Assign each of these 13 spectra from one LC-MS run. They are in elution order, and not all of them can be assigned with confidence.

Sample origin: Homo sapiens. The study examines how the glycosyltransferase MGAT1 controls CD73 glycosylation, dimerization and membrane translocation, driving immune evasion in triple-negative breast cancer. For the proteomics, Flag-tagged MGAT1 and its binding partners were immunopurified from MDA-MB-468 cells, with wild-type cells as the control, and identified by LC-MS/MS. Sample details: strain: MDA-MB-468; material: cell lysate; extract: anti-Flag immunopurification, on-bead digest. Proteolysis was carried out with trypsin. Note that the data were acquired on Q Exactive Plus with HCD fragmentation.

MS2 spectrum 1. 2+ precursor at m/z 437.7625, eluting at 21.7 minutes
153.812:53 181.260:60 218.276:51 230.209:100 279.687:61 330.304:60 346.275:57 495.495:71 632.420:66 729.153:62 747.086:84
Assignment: NQKKPFL
Conf.: 0.55
Ions assigned:
- 632.42: y5+

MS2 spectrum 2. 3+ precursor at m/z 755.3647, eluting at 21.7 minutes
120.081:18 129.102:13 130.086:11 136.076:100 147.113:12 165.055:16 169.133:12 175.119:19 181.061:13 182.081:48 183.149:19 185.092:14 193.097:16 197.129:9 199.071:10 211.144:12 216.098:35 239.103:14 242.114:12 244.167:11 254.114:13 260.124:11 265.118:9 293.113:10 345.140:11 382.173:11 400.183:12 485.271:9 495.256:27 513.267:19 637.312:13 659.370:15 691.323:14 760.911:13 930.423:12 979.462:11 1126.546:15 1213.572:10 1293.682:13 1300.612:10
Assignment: AQLGTQRSQEADVQDWEFR
Conf.: 0.60
Ions assigned:
- 120.08: imm. F
- 175.12: y1+
- 637.31: y4+
- 979.46: y7+

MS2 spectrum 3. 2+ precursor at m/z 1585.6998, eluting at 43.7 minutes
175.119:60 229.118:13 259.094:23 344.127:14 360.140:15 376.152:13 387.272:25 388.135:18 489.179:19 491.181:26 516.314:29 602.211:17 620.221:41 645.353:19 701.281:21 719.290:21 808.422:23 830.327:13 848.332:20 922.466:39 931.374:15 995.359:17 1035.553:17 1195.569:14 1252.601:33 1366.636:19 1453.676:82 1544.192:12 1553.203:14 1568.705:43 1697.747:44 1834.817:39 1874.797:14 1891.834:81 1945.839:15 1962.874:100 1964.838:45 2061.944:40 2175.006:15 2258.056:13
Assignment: MTEEEVEM(+15.99)LVAGHEDSNGC(+57.02)INYEELVR selected as M+1
Conf.: 0.99
Ions assigned:
- 175.12: y1+
- 229.12: int(EV)
- 259.09: int(EE)
- 344.13: b3-H2O+
- 360.14: int(TEE)
- 376.15: int(VEM(+15.99))
- 387.27: y3+
- 388.14: int(EEE)
- 491.18: b4+
- 516.31: y4+
- 602.21: b5-H2O+
- 620.22: b5+
- 645.35: y5+
- 701.28: b6-H2O+
- 719.29: b6+
- 808.42: y6+
- 830.33: b7-H2O+
- 848.33: b7+
- 922.47: y7+
- 931.37: b8-CH4SO+
- 995.36: b8+
- 1035.55: y8+
- 1195.57: y9+
- 1252.60: y10+
- 1366.64: y11+
- 1453.68: y12+
- 1553.20: precursor-CH4SO++
- 1568.71: y13+
- 1697.75: y14+
- 1834.82: y15+
- 1874.80: y16-NH3+
- 1891.83: y16+
- 1945.84: y17-NH3+
- 1962.87: y17+
- 2061.94: y18+
- 2175.01: y19+
- 2258.06: y20-CH4SO+

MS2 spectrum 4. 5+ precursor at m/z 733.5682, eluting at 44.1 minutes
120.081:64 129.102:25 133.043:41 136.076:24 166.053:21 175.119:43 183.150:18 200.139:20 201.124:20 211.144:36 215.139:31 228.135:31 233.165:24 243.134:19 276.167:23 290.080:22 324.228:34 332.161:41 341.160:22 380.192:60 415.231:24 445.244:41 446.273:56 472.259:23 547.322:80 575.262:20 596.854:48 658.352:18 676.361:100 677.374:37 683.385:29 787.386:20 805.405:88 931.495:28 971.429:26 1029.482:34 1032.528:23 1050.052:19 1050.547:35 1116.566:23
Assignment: ELHPDKPPILLVAGKDDMEMC(+57.02)ELNLEETGLTR
Conf.: 0.90
Specificity: one end was not made by the enzyme
Ions assigned:
- 133.04: imm. C(cam)
- 175.12: y1+
- 183.15: int(PI-CO)
- 200.14: int(LN-CO)
- 211.14: int(PI)
- 215.14: a2+
- 228.14: int(LN)
- 243.13: b2+
- 276.17: y2+
- 290.08: int(C(+57.02)E)
- 324.23: int(PIL)
- 380.19: b3+
- 446.27: y4+
- 547.32: y5+
- 658.35: y6-H2O+
- 676.36: y6+
- 787.39: y7-H2O+
- 805.41: y7+
- 1032.53: y9+
- 1050.05: b19++
- 1050.55: b19++ isotope

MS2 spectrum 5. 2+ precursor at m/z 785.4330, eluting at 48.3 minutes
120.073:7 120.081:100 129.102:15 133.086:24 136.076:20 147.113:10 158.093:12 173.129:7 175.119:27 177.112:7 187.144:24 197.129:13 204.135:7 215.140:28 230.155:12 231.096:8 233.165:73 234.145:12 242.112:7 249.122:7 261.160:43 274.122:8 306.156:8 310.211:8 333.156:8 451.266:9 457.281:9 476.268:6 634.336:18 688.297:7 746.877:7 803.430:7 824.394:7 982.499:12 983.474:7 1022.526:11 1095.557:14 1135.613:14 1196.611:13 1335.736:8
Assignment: FIITINSFGTELSK
Conf.: 0.95
Specificity: one end was not made by the enzyme
Ions assigned:
- 120.08: imm. F
- 129.10: y1-H2O+
- 147.11: y1+
- 187.14: int(IT-CO)
- 197.13: int(IT-H2O)
- 215.14: int(IT)
- 231.10: int(TE)
- 233.17: a2+
- 234.15: y2+
- 261.16: b2+
- 457.28: b4-H2O+
- 476.27: y4+
- 634.34: y6+
- 982.50: y9+
- 1095.56: y10+
- 1196.61: y11+

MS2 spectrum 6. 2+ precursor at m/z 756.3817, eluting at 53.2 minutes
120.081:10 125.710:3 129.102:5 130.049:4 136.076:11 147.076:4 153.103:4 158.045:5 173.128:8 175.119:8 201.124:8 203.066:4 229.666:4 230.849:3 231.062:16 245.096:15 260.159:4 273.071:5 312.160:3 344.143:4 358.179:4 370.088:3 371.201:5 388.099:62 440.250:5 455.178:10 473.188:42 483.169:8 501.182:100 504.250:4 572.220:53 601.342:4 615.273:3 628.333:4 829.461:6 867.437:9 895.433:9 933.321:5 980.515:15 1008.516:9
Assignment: RVDFETFLPM(+15.99)LQ
Conf.: 0.55
Ions assigned:
- 120.08: imm. F
- 130.05: y1-NH3+
- 147.08: y1+
- 260.16: y2+
- 371.20: b3+
- 440.25: y4-CH4SO+
- 504.25: y4+
- 867.44: a7+
- 895.43: b7+
- 980.52: a8+
- 1008.52: b8+

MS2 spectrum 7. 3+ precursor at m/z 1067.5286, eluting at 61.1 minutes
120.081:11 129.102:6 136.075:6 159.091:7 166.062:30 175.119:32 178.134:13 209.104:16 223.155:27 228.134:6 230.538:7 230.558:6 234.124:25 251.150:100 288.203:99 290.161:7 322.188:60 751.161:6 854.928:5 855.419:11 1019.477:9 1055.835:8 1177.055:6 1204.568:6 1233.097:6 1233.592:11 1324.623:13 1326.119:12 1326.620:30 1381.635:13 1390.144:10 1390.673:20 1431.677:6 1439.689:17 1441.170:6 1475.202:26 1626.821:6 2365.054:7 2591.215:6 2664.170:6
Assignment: LHAVQGELQWAEELRDQYLQEMEDLR selected as M+1
Conf.: 0.90
Ions assigned:
- 136.08: imm. Y
- 159.09: imm. W
- 175.12: y1+
- 209.10: int(HA)
- 223.16: a2+
- 228.13: int(VQ)
- 251.15: b2+
- 288.20: y2+
- 322.19: b3+
- 854.93: y13++
- 1019.48: y16++
- 1233.10: y19++
- 1233.59: y19++ isotope
- 1324.62: y10+
- 1326.12: y21++
- 1326.62: y21++ isotope
- 1381.64: y22-NH3++
- 1390.14: y22++
- 1390.67: b23-NH3++
- 1439.69: y23++
- 1475.20: y24++

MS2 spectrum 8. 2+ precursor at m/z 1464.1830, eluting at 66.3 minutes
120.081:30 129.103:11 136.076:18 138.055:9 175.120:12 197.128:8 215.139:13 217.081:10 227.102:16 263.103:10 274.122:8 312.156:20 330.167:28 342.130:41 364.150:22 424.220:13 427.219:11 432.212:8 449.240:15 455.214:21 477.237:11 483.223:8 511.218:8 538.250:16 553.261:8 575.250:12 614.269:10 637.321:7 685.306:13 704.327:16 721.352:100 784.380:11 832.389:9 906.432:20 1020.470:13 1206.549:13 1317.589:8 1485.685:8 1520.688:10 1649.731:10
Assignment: ITDFFPEDITVEWQWNGQPAENYK
Conf.: 0.90
Specificity: one end was not made by the enzyme
Ions assigned:
- 120.08: imm. F
- 129.10: y1-H2O+
- 136.08: imm. Y
- 197.13: b2-H2O+
- 215.14: b2+
- 217.08: int(TD)
- 227.10: int(PE)
- 263.10: int(DF)
- 312.16: b3-H2O+
- 330.17: b3+
- 342.13: int(PED)
- 364.15: int(TDF)
- 424.22: y3+
- 449.24: a4+
- 455.21: int(PEDI)
- 477.24: b4+
- 511.22: int(TDFF)
- 553.26: y4+
- 704.33: y6-NH3+
- 721.35: b6+
- 832.39: b7-H2O+
- 906.43: y8+
- 1020.47: y9+
- 1206.55: y10+
- 1317.59: y11-NH3+
- 1520.69: y12+
- 1649.73: y13+

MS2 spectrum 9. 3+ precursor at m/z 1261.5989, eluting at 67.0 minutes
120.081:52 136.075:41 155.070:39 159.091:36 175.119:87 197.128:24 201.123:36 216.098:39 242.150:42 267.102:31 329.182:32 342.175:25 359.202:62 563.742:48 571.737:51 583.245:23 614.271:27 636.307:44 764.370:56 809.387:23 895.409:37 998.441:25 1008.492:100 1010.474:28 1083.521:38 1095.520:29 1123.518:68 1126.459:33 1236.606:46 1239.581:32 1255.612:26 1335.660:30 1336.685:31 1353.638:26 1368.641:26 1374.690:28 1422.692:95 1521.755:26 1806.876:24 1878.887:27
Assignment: M(+15.99)TSHHFEGAQILSQLQC(+57.02)SGMVSVLDLMQGGYPSR selected as M+2
Conf.: 0.60
Competing matches: MTSHHFEGAQILSQLQC(+57.02)SGM(+15.99)VSVLDLMQGGYPSR selected as M+2 [0.30]
The doubt is over which residue is modified.
Ions assigned (best match):
- 120.08: imm. F
- 136.08: imm. Y
- 175.12: y1+
- 201.12: int(LS)
- 216.10: int(SQ)
- 242.15: int(QI)
- 329.18: int(LSQ)
- 342.18: y3-NH3+
- 359.20: y3+
- 571.74: b10++
- 636.31: y6+
- 764.37: y7+
- 895.41: y8+
- 1008.49: y9+
- 1123.52: y10+
- 1236.61: y11+
- 1335.66: y12+
- 1368.64: b12+
- 1422.69: y13+
- 1521.76: y14+
- 1806.88: b16-H2O+

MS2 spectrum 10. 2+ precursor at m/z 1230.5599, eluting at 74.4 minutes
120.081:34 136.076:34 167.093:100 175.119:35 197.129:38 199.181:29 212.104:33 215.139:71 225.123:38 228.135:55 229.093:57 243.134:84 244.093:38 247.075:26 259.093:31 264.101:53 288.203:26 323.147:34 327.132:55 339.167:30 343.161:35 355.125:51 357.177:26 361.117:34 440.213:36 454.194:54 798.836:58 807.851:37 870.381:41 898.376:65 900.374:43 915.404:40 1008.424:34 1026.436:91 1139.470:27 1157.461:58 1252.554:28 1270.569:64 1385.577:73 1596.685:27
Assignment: EENLSMH(+57.02)QMLDQTLLELNNM
Conf.: 0.25
Competing matches: EENLSM(+57.02)HQMLDQTLLELNNM [0.15]
The doubt is over which residue is modified.
Ions assigned (best match):
- 197.13: int(TL-H2O)
- 215.14: int(TL)
- 225.12: int(LE-H2O)
- 228.14: int(NL)
- 229.09: int(NN)
- 243.13: int(LE)
- 244.09: int(EN)
- 247.08: y2-NH3+
- 259.09: b2+
- 264.10: y2+
- 323.15: int(H(+57.02)Q)
- 339.17: int(ENL-H2O)
- 355.13: b3-H2O+
- 357.18: int(ENL)
- 361.12: y3-NH3+
- 798.84: b13-H2O++
- 807.85: b13++
- 870.38: a7+
- 898.38: b7+
- 1008.42: b8-H2O+
- 1026.44: b8+
- 1139.47: b9-H2O+
- 1157.46: b9+
- 1252.55: b10-H2O+
- 1270.57: b10+
- 1385.58: b11+
- 1596.69: b13-H2O+

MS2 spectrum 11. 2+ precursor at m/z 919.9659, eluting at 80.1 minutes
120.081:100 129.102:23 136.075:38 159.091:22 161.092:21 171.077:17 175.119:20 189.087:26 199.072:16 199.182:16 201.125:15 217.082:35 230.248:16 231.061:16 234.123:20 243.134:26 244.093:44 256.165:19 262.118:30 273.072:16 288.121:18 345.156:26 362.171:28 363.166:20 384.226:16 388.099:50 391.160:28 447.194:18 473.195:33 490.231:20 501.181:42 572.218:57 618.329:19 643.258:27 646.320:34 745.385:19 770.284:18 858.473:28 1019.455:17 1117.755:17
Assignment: VGVQDFVLLENFTSEAA
Conf.: 0.90
Specificity: one end was not made by the enzyme
Ions assigned:
- 120.08: imm. F
- 129.10: a2+
- 161.09: y2+
- 256.17: b3+
- 288.12: int(SEA)
- 345.16: int(NFT-H2O)
- 362.17: int(DFV)
- 363.17: int(NFT)
- 384.23: b4+
- 391.16: int(QDF)
- 490.23: int(VQDF)
- 618.33: a6+
- 646.32: b6+
- 745.39: b7+
- 858.47: b8+

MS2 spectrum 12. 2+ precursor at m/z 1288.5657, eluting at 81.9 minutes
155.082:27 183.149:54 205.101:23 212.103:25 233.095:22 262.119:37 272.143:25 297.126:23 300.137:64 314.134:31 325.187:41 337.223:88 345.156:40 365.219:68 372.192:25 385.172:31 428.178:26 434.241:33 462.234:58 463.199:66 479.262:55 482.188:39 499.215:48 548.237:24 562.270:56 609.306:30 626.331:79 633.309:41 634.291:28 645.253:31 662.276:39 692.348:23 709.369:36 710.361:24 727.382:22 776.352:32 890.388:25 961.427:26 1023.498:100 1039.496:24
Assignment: NPTDAYLDAMM(+15.99)NEAPGPINFTMF
Conf.: 0.45
Competing matches: NPTDAYLDAM(+15.99)MNEAPGPINFTMF [0.40]
The doubt is over which residue is modified.
Ions assigned (best match):
- 212.10: b2+
- 297.13: y2+
- 314.13: int(PTD)
- 325.19: int(PIN)
- 365.22: int(PGPI)
- 385.17: int(PTDA)
- 428.18: b4+
- 479.26: int(PGPIN)
- 482.19: b5-NH3+
- 499.22: b5+
- 548.24: int(PTDAY)
- 626.33: int(PGPINF)
- 645.25: b6-NH3+
- 662.28: b6+
- 890.39: b8+
- 961.43: b9+
- 1023.50: y9+

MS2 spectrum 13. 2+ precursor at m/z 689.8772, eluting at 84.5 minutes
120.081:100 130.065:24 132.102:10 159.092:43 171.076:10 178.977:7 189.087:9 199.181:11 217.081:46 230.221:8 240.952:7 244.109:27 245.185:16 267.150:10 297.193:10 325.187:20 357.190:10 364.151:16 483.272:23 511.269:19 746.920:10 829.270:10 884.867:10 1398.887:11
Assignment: TDFFPGLGWLLL
Conf.: 0.65
Ions assigned:
- 120.08: imm. F
- 132.10: y1+
- 159.09: imm. W
- 189.09: a2+
- 217.08: b2+
- 244.11: int(GW)
- 245.19: y2+
- 325.19: int(PGLG)
- 357.19: int(LGW)
- 364.15: b3+
- 511.27: int(PGLGW)